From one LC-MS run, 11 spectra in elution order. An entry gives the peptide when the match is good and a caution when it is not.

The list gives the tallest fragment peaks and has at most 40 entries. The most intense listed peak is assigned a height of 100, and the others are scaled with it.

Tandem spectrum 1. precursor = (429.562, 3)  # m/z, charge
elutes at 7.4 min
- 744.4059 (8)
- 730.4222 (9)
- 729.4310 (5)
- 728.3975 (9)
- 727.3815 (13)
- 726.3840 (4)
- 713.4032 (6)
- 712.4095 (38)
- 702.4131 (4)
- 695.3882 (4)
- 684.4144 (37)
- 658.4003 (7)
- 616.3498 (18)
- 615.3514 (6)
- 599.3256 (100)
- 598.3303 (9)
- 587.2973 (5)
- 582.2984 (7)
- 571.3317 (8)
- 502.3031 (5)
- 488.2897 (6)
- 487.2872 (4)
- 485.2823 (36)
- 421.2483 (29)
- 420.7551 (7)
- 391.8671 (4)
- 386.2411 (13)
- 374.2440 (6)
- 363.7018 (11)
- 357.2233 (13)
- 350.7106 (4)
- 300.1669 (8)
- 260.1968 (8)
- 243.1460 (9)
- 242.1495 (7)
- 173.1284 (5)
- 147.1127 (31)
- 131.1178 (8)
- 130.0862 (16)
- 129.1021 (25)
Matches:
#1 IHRPEHNLDR, low
#2 LREQAQREEK, very low
Another sequence also explains some of the peaks.
Precursor neutral mass: 1285.664 Da
Marked peaks, taking the likeliest candidate: y9²⁺ = 587.30 | b4-NH3 = 487.29 | y9³⁺ = 391.87
Probable co-eluting peptide: RTVQNLK (2+), giving y1 = 147.11 | y2 = 260.20 | b3 = 357.22 | b4 = 485.28 | b5 = 599.33 | y6 = 702.41 | b6 = 712.41

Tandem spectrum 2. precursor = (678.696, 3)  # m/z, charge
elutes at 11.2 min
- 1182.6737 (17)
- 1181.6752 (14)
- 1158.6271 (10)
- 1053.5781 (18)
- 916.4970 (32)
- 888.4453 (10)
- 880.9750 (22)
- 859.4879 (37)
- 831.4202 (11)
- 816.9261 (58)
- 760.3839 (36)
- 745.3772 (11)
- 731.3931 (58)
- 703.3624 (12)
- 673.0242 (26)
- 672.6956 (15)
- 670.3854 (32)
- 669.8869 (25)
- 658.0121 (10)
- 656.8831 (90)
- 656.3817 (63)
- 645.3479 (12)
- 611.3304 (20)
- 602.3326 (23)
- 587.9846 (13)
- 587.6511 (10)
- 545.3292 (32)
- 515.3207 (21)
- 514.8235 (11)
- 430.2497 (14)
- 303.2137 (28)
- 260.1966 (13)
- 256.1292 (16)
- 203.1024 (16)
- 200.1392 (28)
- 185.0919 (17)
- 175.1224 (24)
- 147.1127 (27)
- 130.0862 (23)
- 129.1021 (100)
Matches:
#1 TTAKLNSDGSTVKGEPSTLK, very high
Modified residues: none
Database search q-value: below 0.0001
Precursor neutral mass: 2033.066 Da
Order taken from the database: S7-D8, S10-V12, G14-E15, P16-T18
Marked peaks: y1-H2O = 129.10 | y7 = 731.39 | y16²⁺ = 816.93 | y8 = 859.49 | y15²⁺ = 760.38 | y5 = 545.33 | y18²⁺ = 916.50 | AK internal = 200.14 | y1 = 147.11 | prec-NH3³⁺ = 673.02 | y12²⁺ = 602.33 | y1-NH3 = 130.09 | y17²⁺ = 880.98 | b5 = 515.32 | y18³⁺ = 611.33 | b2-H2O = 185.09 | b2 = 203.10 | b3-H2O = 256.13 | prec-H2O³⁺ = 672.70 | y8²⁺ = 430.25 | y17³⁺ iso1 = 587.98 | y2 = 260.20 | y14²⁺ = 703.36 | b8 = 831.42 | b15²⁺ = 745.38 | y17³⁺ = 587.65 | b9 = 888.45

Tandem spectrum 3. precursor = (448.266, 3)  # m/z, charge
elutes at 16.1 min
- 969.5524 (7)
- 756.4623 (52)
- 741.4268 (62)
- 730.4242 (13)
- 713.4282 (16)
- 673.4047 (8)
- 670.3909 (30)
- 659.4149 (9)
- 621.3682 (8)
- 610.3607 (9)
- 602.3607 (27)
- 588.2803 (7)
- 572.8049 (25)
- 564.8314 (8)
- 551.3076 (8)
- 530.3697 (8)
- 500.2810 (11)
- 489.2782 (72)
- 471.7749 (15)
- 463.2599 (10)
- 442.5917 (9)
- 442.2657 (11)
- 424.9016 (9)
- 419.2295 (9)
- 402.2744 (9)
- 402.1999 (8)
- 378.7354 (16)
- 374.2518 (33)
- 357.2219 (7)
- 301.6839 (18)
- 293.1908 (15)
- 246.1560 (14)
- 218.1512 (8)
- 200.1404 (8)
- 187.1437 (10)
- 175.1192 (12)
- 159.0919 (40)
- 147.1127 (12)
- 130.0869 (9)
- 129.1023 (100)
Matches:
#1 TLREIGALDKAR, very high
Modified residues: none
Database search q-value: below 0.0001
Precursor neutral mass: 1341.776 Da
Order taken from the database: R3-E4
Marked peaks: y4 = 489.28 | b7 = 741.43 | y3 = 374.25 | b6 = 670.39 | y5 = 602.36 | y5²⁺ = 301.68 | a7 = 713.43 | y2 = 246.16 | y7 = 730.42 | y1 = 175.12 | b4 = 500.28 | prec-H2O³⁺ = 442.27 | a2 = 187.14 | prec-NH3³⁺ = 442.59 | y10²⁺ = 564.83 | y6 = 673.40 | y11²⁺ = 621.37 | b9 = 969.55 | y3-NH3 = 357.22
Probable co-eluting peptide: AKSDWPEKLAAK (3+), giving y1 = 147.11 | b2 = 200.14 | y2 = 218.15 | b4 = 402.20 | y4 = 402.27 | y5 = 530.37 | b5 = 588.28 | y7 = 756.46

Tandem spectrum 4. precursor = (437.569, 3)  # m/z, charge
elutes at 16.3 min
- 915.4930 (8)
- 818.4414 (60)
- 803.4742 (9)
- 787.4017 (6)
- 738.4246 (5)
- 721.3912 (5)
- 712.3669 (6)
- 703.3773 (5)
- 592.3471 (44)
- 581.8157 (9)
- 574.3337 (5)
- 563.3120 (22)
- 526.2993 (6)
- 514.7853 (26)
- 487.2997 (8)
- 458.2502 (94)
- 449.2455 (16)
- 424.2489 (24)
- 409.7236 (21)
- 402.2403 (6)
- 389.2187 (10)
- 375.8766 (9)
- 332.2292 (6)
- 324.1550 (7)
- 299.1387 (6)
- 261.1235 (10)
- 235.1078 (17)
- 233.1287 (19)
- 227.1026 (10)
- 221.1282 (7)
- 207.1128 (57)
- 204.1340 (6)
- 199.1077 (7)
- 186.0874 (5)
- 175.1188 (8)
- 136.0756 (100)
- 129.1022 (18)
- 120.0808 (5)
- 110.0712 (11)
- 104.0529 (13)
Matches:
#1 MQTFSTKAQLR, high
Modified residues: none
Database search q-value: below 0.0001
Precursor neutral mass: 1309.685 Da
Order taken from the database: M1-Q2, T3-F4, S5-K7, A8-L10
Marked peaks: immonium M = 104.05 | y7 = 803.47 | y10-NH3²⁺ = 581.82 | y1 = 175.12 | y4 = 487.30 | y7²⁺ = 402.24 | y9²⁺ = 526.30 | immonium F = 120.08
Probable co-eluting peptide: AYYPPEPYKGK (3+), giving y2 = 204.13 | b2 = 235.11 | y3 = 332.23 | y5 = 592.35 | y6 = 721.39 | y7 = 818.44 | y8 = 915.49

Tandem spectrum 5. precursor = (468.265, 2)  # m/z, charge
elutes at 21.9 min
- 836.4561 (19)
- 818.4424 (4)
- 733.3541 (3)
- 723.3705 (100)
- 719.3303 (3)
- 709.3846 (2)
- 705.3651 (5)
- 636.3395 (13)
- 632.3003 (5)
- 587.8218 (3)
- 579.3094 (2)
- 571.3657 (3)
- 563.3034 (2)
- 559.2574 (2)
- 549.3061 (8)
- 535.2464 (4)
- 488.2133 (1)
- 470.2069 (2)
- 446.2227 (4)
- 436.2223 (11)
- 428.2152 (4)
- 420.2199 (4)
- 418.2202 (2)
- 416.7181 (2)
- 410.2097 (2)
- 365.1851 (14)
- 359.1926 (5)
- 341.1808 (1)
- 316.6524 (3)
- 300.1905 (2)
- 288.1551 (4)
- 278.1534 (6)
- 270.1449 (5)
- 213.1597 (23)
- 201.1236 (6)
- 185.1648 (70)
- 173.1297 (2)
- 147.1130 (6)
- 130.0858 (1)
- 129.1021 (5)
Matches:
#1 VLSSLASMK, very high
Modified residues: none
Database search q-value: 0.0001
Precursor neutral mass: 934.515 Da
Order taken from the database: none
Marked peaks: y7 = 723.37 | a2 = 185.16 | b2 = 213.16 | y8 = 836.46 | y3 = 365.19 | y6 = 636.34 | y4 = 436.22 | y5 = 549.31 | y2 = 278.15 | y1 = 147.11 | LS internal = 201.12 | y7-H2O = 705.37 | y1-H2O = 129.10 | LSS-H2O internal = 270.14 | SSLA internal = 359.19 | y8-H2O = 818.44 | LSS internal = 288.16 | LS-CO internal = 173.13 | b3 = 300.19 | y1-NH3 = 130.09
Probable co-eluting peptide: KVVMIISPDSTGR (3+), giving y4 = 420.22 | y5 = 535.25 | b5 = 571.37 | y6 = 632.30 | y7 = 719.33

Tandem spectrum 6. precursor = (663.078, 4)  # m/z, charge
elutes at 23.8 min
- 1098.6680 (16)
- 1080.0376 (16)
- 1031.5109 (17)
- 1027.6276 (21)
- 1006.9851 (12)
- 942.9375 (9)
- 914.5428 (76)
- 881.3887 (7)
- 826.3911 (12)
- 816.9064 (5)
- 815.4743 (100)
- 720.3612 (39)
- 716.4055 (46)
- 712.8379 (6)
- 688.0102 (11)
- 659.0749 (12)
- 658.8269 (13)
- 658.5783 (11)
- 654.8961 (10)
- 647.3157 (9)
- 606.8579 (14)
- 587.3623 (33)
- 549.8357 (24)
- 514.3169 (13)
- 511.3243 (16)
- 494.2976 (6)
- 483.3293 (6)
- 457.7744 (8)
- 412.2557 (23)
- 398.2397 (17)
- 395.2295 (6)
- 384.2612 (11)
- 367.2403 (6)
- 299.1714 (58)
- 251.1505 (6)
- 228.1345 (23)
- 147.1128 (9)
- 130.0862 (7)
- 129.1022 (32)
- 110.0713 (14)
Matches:
#1 EGNYHVQAVVKMPNQKDMFASQK, low
Precursor neutral mass: 2648.283 Da
Marked peaks: y1-H2O = 129.10 | immonium H = 110.07 | prec-NH3⁴⁺ = 658.83 | y7 = 826.39 | prec-NH3⁴⁺ iso1 = 659.07 | prec-H2O⁴⁺ = 658.58 | y1 = 147.11 | y11²⁺ = 647.32 | y1-NH3 = 130.09 | b8-H2O = 881.39 | y12²⁺ = 712.84
Probable co-eluting peptide: LNALVVEGGKLGR (2+), giving b2 = 228.13 | b3 = 299.17 | b4 = 412.26 | b5 = 511.32 | y6 = 587.36 | y7 = 716.41 | y8 = 815.47 | y9 = 914.54 | y10 = 1027.63 | y11 = 1098.67

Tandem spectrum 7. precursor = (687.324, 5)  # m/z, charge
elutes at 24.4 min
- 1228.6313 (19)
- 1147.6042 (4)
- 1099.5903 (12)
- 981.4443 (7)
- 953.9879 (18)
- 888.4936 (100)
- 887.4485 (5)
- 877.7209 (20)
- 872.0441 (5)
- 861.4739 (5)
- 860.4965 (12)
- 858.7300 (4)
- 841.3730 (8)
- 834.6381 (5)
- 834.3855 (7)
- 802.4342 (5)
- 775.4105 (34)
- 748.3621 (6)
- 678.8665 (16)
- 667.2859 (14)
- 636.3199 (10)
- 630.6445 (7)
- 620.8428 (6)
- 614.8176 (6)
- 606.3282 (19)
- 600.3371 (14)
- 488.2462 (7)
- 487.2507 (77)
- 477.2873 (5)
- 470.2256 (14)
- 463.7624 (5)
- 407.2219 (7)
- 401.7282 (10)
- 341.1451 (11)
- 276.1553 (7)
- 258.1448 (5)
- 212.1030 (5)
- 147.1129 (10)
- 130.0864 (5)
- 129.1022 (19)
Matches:
#1 VEDRTFICSEKEEDAGPTNHWADPVEMKAK, low
Precursor neutral mass: 3431.584 Da
Marked peaks: b23³⁺ = 877.72 | y1-H2O = 129.10 | y5 = 606.33 | y1 = 147.11 | y7²⁺ = 401.73 | b14²⁺ = 841.37 | b6 = 748.36 | y4 = 477.29 | y1-NH3 = 130.09
Probable co-eluting peptide: ARLFGTEIPNEK (2+), giving y2 = 276.16 | y4 = 487.25 | y5 = 600.34 | b7 = 775.41 | y8 = 887.45 | b8 = 888.49 | b10 = 1099.59 | y10 = 1147.60 | b11 = 1228.63

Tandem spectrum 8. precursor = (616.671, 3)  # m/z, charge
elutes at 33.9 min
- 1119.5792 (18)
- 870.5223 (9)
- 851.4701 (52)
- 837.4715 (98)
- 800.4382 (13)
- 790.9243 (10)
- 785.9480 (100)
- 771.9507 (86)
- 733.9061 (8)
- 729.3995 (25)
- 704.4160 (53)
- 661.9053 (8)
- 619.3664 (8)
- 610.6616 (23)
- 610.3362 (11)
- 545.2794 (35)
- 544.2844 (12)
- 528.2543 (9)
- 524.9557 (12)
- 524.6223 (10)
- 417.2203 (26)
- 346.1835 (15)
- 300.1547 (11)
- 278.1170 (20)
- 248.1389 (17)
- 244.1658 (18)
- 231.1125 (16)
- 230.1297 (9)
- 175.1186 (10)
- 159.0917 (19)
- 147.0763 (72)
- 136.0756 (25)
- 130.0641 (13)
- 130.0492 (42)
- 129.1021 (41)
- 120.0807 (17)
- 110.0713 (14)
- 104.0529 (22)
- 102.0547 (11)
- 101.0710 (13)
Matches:
#1 ADILYKSAWAIAQAGNR, high
Modified residues: none
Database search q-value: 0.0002
Precursor neutral mass: 1846.991 Da
Order taken from the database: A1-I3, L4-W9, I11-A12, G15-N16
Marked peaks: y5 = 545.28 | y4 = 417.22 | y7 = 729.40 | immonium Y = 136.08 | prec-H2O³⁺ = 610.66 | immonium W = 159.09 | b10 = 1119.58 | y3 = 346.18 | immonium Q = 101.07 | y8 = 800.44 | b3 = 300.15 | y1 = 175.12 | y5-NH3 = 528.25

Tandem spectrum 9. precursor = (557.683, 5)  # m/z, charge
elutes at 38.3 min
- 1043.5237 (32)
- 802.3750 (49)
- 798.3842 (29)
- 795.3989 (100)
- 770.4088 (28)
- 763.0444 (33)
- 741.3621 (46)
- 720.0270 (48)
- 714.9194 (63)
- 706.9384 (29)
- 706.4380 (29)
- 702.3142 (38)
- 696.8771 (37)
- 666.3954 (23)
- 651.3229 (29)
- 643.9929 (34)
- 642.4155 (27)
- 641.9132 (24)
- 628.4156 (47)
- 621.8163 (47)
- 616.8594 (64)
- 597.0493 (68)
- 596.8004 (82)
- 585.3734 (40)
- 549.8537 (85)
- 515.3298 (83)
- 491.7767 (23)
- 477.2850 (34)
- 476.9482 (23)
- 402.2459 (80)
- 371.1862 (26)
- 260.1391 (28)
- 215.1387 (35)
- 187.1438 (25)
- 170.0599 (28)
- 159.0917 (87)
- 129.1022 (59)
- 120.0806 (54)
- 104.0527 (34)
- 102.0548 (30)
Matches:
#1 ITWPEDISRAEMLMELKHLRNDS, high
Modified residues: none
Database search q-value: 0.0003
Precursor neutral mass: 2783.379 Da
Order taken from the database: I1-T2, D6-I7, S8-L13, M14-E15, L16-K17, H18-S23
Marked peaks: y20³⁺ = 795.40 | immonium W = 159.09 | y18³⁺ = 720.03 | y10²⁺ = 621.82 | y6 = 741.36 | b2 = 215.14 | immonium M = 104.05 | y16³⁺ = 643.99 | y19³⁺ = 763.04 | immonium E = 102.05 | y6²⁺ = 371.19 | a2 = 187.14 | y8²⁺ = 491.78
Probable co-eluting peptide: IKDCGGIDLQILGIGR (3+), giving y4 = 402.25 | y5 = 515.33 | y6 = 628.42 | b8 = 802.38 | b10 = 1043.52

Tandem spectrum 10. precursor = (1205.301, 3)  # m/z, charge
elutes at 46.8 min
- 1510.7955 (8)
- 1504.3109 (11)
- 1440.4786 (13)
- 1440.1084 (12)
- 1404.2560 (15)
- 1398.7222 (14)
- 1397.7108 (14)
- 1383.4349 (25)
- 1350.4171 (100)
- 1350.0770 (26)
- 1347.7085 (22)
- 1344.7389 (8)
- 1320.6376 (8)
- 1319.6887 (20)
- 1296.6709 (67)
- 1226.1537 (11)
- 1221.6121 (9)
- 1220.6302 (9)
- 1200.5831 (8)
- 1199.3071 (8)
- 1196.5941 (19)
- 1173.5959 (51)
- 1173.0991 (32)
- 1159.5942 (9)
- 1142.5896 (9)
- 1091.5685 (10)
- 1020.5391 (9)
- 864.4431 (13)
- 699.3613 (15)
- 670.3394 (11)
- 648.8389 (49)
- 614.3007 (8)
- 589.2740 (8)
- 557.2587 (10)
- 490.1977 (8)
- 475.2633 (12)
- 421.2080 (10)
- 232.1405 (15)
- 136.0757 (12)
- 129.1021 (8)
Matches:
#1 GVYTWSLLGADGRPYAPSLVLTPGPGWVLDKDGR, high
Modified residues: none
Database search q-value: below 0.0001
Precursor neutral mass: 3612.881 Da
Order taken from the database: G1-T4, S6-L7, G9-D11, G12-V20, P23-G24, P25-D30, K31-D32, G33-R34
Marked peaks: y12 = 1296.67 | y12²⁺ = 648.84 | y26²⁺ = 1347.71 | y2 = 232.14 | y13²⁺ = 699.36 | y27²⁺ = 1404.26 | y13 iso1 = 1398.72 | y13 = 1397.71 | y4 = 475.26 | immonium Y = 136.08 | y29²⁺ = 1504.31 | y23²⁺ = 1226.15 | b4 = 421.21 | b22²⁺ = 1159.59 | y10 = 1142.59 | prec-H2O³⁺ = 1199.31 | a2 = 129.10 | y14 = 1510.80 | b5-H2O = 589.27

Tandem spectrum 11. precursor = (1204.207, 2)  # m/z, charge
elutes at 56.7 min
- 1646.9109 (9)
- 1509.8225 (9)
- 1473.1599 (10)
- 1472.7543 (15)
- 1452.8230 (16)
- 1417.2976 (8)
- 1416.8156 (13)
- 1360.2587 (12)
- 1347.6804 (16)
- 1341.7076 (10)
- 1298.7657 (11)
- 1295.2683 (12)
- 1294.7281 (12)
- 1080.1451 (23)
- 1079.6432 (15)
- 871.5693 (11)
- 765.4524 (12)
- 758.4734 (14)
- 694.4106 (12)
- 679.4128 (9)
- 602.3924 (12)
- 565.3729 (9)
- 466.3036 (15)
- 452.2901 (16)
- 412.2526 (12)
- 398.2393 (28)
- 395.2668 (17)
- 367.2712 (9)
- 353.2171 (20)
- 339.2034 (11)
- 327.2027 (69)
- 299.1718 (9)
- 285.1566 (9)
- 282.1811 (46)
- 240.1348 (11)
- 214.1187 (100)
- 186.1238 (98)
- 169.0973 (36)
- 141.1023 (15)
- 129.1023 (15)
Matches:
#1 VAVGALPLILLGGAWYLAGPQTAR, low
Precursor neutral mass: 2406.399 Da
Marked peaks: b4 = 327.20 | b5 = 398.24 | y13 = 1347.68

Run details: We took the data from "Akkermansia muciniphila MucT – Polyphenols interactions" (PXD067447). The sample analysed here came from Akkermansia muciniphila ATCC BAA-835. Conditions of this sample: strain: MucT (ATCC BAA-835); material: cells; medium: basal medium; treatment: vehicle control; time: 12 h. Cleaved with trypsin. Fragment spectra were generated by HCD and measured on Orbitrap Exploris 480.